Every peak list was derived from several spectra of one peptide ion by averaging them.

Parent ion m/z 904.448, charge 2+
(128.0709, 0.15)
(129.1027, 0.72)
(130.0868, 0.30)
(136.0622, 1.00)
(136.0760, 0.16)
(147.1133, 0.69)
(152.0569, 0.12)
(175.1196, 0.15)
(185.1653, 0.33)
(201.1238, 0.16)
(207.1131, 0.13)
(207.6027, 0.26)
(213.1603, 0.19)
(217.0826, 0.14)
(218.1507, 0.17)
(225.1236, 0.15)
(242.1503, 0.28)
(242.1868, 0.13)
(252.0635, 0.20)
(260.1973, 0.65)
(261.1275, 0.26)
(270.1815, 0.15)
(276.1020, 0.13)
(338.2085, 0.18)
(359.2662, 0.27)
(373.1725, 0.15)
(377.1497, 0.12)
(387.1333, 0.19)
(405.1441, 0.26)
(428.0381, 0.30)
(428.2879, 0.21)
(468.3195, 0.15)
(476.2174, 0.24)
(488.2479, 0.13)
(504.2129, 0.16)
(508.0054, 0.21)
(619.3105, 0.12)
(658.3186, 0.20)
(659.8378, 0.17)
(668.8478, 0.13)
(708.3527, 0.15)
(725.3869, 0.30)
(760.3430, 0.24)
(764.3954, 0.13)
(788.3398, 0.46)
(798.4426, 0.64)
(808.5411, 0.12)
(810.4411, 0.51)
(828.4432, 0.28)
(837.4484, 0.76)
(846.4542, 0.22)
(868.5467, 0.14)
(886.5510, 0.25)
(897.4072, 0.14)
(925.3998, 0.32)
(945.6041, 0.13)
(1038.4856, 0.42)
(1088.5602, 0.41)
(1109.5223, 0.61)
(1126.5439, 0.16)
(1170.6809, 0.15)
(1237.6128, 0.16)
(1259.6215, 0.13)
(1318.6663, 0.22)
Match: IGVMFGN(deam)PETTTGGNALK
Conf.: 60%
Could also be: another sequence or form 40%
Identified fragments:
| m/z | ion |
|---|---|
| 129.10 | y(1)-H2O |
| 130.09 | y(1)-NH3 |
| 147.11 | y(1) |
| 242.19 | a(3) |
| 260.20 | y(2) |
| 270.18 | b(3) |
| 1088.56 | y(11) |

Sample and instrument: The sample was sourced from Escherichia coli. Fragmentation method: HCD.